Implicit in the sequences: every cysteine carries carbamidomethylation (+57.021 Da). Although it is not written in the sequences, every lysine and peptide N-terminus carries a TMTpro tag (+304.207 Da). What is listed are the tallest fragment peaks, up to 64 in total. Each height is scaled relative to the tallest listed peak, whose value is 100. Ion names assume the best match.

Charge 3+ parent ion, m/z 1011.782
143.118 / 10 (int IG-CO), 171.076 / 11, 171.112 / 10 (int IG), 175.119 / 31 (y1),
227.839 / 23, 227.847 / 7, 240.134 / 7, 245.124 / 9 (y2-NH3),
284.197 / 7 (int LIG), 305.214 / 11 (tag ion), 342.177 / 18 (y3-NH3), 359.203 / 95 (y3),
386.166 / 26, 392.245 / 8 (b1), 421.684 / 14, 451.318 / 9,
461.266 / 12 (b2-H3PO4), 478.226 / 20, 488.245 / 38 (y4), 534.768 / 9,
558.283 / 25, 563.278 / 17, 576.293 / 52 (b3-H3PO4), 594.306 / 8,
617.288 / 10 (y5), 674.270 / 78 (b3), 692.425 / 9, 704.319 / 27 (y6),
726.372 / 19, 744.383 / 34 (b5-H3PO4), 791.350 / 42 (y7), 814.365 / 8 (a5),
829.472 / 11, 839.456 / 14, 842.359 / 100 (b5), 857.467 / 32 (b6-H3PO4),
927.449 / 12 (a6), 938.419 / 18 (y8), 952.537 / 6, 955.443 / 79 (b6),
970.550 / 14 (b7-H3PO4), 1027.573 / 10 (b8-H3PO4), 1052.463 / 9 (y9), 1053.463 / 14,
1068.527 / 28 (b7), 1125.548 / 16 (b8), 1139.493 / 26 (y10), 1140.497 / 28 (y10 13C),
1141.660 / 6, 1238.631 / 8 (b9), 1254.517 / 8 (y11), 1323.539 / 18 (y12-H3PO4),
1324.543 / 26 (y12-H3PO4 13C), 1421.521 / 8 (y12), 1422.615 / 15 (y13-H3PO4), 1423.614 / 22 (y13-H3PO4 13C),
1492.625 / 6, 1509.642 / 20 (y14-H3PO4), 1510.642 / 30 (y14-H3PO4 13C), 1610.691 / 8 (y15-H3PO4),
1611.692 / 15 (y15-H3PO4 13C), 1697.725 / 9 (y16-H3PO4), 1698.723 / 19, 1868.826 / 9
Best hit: SS(+79.97)DPALIGLSTSVS(+79.97)DSNFSSEEPSR
P(correct): 95%
Elemental formula: C114[13C]7H196N30[15N]2O54P2
Matched intensity: 78%
Protein: Partitioning defective 3 homolog (PARD3, Q8TEW0)
Order not fixed by the main ion series: S2-D3, P4-A5, S10-V13, P23-S24

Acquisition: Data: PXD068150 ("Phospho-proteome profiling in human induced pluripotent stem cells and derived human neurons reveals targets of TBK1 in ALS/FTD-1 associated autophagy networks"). Organism: Homo sapiens. Digestion: trypsin. Fragmented by HCD.